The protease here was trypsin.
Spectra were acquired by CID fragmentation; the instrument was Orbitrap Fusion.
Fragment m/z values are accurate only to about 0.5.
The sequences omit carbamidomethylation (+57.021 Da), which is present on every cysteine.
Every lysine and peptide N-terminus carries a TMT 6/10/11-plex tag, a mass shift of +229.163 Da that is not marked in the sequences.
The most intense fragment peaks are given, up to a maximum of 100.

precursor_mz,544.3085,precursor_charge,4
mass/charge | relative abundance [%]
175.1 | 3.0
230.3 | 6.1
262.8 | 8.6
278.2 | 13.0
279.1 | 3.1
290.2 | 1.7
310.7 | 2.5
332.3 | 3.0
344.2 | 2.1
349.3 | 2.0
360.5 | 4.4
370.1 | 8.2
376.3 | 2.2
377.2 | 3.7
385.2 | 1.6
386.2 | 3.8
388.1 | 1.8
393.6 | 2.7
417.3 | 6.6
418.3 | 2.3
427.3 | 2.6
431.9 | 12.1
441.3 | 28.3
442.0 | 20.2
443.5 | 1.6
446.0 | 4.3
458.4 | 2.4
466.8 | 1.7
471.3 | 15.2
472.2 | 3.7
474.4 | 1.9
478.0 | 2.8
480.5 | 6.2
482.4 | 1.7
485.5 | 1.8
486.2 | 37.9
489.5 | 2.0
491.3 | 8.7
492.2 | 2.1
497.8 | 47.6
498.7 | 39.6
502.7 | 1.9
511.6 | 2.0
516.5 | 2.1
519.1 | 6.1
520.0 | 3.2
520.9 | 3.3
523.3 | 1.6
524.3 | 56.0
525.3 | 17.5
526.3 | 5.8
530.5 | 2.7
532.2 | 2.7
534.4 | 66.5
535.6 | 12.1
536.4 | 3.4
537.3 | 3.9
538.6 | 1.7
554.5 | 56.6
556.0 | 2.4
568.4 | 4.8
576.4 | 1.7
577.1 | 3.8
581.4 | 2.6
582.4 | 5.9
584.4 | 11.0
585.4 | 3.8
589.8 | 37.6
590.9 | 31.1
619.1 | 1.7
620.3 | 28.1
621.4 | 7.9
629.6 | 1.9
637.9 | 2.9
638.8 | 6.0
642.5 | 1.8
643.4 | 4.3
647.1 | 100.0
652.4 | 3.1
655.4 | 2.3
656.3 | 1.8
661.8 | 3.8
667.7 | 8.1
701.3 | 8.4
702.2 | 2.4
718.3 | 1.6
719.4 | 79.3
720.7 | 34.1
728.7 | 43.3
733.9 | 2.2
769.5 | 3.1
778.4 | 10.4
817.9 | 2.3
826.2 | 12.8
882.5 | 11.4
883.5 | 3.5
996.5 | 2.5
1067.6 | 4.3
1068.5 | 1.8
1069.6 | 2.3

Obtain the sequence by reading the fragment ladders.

The precursor is at m/z 544.3085, its charge is 4+, and its neutral mass is 2173.205 Da.

y ions, from the C-terminus, starting at water plus a proton (19.018):
y1 175.1: +156.1 = R
y3 427.3: +252.2 = tentatively D + H, order unknown
y4 524.3: +97.0 = P
Spacing between the final y ion and MH+: 1649.9 = an unresolved gap

We read the b series from the N-terminus, starting from a proton (1.007):
b1 344.2: +343.2 = N with the terminal +229.16
b2 491.3: +147.1 = F
b3 620.3: +129.0 = E
b4 719.4: +99.1 = V
b5 882.5: +163.1 = Y
b6 996.5: +114.0 = N
b7 1067.6: +71.1 = A

Between the cleavages of b 1067.6 and y 524.3, by the precursor mass: 583.3 = an unresolved gap

So far the sequence reads NFEVYNA[583.3 Da]P[252.2 Da]R, with masses in place of the unread parts.

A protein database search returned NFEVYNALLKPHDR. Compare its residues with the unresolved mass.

Gap 583.3 -> LLK[TMT6plex] (583.426)
Gap 252.2 -> HD (252.086)
The peptide's calculated mass is 2173.205 Da.

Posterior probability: 0.99
Fragment matches: 175.1: y1+, 427.3: y3+, 524.3: y4+, 262.8: y4++, 441.3: y5++, 497.8: y6++, 554.5: y7++, 370.1: y7+++, 589.8: y8++, 647.1: y9++, 431.9: y9+++, 728.7: y10++, 486.2: y10+++, 778.4: y11++, 344.2: b1+, 491.3: b2+, 620.3: b3+, 719.4: b4+, 882.5: b5+, 996.5: b6+, 1067.6: b7+, 534.4: b7++, 826.2: b10++, 667.7: b13+++, 701.3: b4-H2O+, 492.2: b2+ M+1, 525.3: y4+ M+1, 621.4: b3+ M+1, 702.2: b4-H2O+ M+1, 883.5: b5+ M+1, 1068.5: b7+ M+1